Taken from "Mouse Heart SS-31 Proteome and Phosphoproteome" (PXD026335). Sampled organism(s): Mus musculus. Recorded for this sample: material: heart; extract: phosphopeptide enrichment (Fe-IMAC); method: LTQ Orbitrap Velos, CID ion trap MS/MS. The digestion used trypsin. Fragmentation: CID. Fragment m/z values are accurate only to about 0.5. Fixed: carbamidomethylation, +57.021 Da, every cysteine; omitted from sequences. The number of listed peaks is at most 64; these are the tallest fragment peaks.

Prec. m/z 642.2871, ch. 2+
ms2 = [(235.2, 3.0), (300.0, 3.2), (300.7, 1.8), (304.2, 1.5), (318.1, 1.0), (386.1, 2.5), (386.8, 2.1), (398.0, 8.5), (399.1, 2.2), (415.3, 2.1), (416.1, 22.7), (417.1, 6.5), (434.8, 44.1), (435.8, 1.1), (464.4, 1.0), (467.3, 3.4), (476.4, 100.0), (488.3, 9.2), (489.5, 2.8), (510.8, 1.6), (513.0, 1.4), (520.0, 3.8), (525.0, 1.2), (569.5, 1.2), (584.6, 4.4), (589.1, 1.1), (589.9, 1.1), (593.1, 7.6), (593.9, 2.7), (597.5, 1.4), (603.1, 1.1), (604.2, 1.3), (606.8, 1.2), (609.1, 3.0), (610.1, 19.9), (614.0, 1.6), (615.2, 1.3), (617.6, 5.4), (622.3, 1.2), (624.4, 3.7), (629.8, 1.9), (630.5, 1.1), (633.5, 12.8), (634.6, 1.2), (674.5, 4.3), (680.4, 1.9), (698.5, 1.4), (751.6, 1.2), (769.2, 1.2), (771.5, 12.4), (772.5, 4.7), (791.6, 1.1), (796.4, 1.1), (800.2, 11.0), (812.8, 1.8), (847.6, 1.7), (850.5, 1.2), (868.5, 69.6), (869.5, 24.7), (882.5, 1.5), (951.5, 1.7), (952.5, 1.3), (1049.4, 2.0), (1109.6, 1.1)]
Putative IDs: {"FST[Phospho]PPGEALER": "high"}
Mods: phosphorylation on T3; Mass error: +0.1 ppm; Backbone bonds with an ion: 5 of 10; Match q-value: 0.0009; Protein match: Isoform 3 of Titin (Ttn, A2ASS6-3); Organism: Mus musculus; Order taken from the database: F1-S2, G6-E7, A8-R11
Assignments: 235.2 (b2) | 318.1 (b3-H3PO4) | 398.0 (b3-H2O) | 399.1 (b3-H2O 13C) | 415.3 (b4-H3PO4) | 416.1 (b3) | 434.8 (y8 2+) | 476.4 (y9-H3PO4 2+) | 488.3 (y4) | 489.5 (y4 13C) | 520.0 (y10-H3PO4 2+) | 610.1 (b5) | 633.5 (parent-H2O 2+) | 674.5 (y6) | 771.5 (y7) | 772.5 (y7 13C) | 868.5 (y8) | 869.5 (y8 13C) | 882.5 (b9-H3PO4) | 951.5 (y9-H3PO4) | 952.5 (y9-H3PO4 13C)